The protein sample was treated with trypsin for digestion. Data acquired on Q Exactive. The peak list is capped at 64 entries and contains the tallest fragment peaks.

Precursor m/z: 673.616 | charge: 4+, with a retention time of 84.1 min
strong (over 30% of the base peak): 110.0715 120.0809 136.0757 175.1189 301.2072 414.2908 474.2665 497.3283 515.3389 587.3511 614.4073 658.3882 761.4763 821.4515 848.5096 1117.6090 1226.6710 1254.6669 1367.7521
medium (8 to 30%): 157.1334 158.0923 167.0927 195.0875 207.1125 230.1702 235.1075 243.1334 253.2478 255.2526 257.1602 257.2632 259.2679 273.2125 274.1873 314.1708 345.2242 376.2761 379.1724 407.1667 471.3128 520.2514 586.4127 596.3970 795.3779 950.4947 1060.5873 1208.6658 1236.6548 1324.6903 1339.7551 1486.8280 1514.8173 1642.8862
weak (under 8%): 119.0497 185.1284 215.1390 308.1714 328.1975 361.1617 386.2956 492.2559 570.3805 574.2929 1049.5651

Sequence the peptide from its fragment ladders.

The precursor appears at m/z 673.616 with charge 4+; its neutral mass is 2690.435 Da.

y ladder (C-terminus first), start = water + proton (19.018):
y1 175.1189: +156.1011 = R
y2 274.1873: +99.0684 = V
y3 345.2242: +71.0369 = A
y4 474.2665: +129.0423 = E
y5 587.3511: +113.0846 = L/I
y6 658.3882: +71.0371 = A
y7 821.4515: +163.0633 = Y
y8 950.4947: +129.0432 = E
y9 1049.5651: +99.0704 = V
y11 1324.6903: +275.1252 = a gap, perhaps F + Q
Beyond the last y ion, up to the whole peptide (MH+): 1366.75 = an unresolved gap

b-ion series, N-terminus onward, starting at 1.007 (a proton):
b1 301.2072: +300.1999 = A with the terminal +229.16
b2 414.2908: +113.0836 = L/I
b3 515.3389: +101.0481 = T
b4 614.4073: +99.0684 = V
b5 761.4763: +147.0690 = F
b6 848.5096: +87.0333 = S
b8 1060.5873: +212.0777 = a gap, perhaps D + P
b9 1117.6090: +57.0217 = G
b10 1254.6669: +137.0579 = H
b11 1367.7521: +113.0852 = L/I
b12 1514.8173: +147.0652 = F
b13 1642.8862: +128.0689 = Q

Partial sequence: [TMT6plex]-ALTVFS<212.0777>GHLFQVEYALEAVR. I and L are not distinguished.

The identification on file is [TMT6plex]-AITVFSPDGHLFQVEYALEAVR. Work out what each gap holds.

PD weighs 212.080, for the gap of 212.0777.
Whole peptide: calculated 2690.427 Da, measured 2690.435.

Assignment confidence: 0.99
Annotated peaks: 110.0715 is Imm-H | 120.0809 is Imm-F | 136.0757 is Imm-Y | 157.1334 is internal AL-CO | 158.0923 is y1-NH3 | 167.0927 is internal GH-CO | 175.1189 is y1 | 185.1284 is internal AL | 195.0875 is internal GH | 207.1125 is internal FS-CO | 215.1390 is internal IT | 230.1702 is tag ion | 235.1075 is internal FS | 243.1334 is internal LE | 257.1602 is y2-NH3 | 273.2125 is a1 | 274.1873 is y2 | 301.2072 is b1 | 308.1714 is internal GHL | 314.1708 is internal ALE | 328.1975 is y3-NH3 | 345.2242 is y3 | 386.2956 is a2 | 407.1667 is internal PDGH | 414.2908 is b2 | 474.2665 is y4 | 497.3283 is b3-H2O | 515.3389 is b3 | 520.2514 is internal PDGHL | 586.4127 is a4 | 587.3511 is y5 | 596.3970 is b4-H2O | 614.4073 is b4 | 658.3882 is y6 | 761.4763 is b5 | 821.4515 is y7 | 848.5096 is b6 | 950.4947 is y8 | 1049.5651 is y9 | 1060.5873 is b8 | 1117.6090 is b9 | 1226.6710 is a10 | 1236.6548 is b10-H2O | 1254.6669 is b10 | 1324.6903 is y11 | 1339.7551 is a11 | 1367.7521 is b11 | 1486.8280 is a12 | 1514.8173 is b12 | 1642.8862 is b13